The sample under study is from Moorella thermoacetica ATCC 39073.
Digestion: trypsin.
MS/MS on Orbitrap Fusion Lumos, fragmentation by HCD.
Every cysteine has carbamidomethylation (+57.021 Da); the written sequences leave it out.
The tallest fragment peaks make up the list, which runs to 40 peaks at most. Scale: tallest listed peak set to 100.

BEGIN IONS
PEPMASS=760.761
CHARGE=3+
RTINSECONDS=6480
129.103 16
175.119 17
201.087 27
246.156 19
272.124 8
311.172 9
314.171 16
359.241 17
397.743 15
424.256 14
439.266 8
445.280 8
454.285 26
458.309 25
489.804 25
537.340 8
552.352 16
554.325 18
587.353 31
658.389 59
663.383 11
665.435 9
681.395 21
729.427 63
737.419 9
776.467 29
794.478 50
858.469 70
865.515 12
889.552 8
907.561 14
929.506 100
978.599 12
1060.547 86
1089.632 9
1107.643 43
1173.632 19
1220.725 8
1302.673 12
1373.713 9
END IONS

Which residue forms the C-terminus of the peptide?
R (arginine).

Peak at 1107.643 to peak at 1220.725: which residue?
The spacing comes out at 113.082. That corresponds to leucine or isoleucine (L/I), residue mass 113.084.

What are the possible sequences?
EIKPAAAIIAEIMAEAAEVIAR, 99%

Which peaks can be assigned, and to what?
y1 = 175.119, y2 = 246.156, y3 = 359.241, y4 = 458.309, y5 = 587.353, y6 = 658.389, y7 = 729.427, y8 = 858.469, y9 = 929.506, y10 = 1060.547, y11 = 1173.632, y12 = 1302.673, y13 = 1373.713, b7 = 681.395, b8 = 794.478, b8++ = 397.743, b9 = 907.561, b9++ = 454.285, b10 = 978.599, b10++ = 489.804, b11 = 1107.643, b11++ = 554.325, b12 = 1220.725, b7-H2O = 663.383, b8-H2O = 776.467, b9-H2O = 889.552, b9-H2O++ = 445.280, b11-H2O = 1089.632, int. AE = 201.087, int. AEA = 272.124, int. PAAA = 311.172, int. IAE = 314.171, int. PAAAI = 424.256, int. PAAAII = 537.340

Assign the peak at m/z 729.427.
You are looking at y7 at m/z 729.427, which corresponds to the last 7 residues (AAEVIAR), charge 1+.

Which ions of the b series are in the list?
b7, b8, b9, b10, b11 and b12.

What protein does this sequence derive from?
Probable nitronate monooxygenase (Moth_0946, Q2RJX7), residues 286 to 307 (shared; other genes: 2).

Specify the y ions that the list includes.
y1, y2, y3, y4, y5, y6, y7, y8, y9, y10, y11, y12 and y13.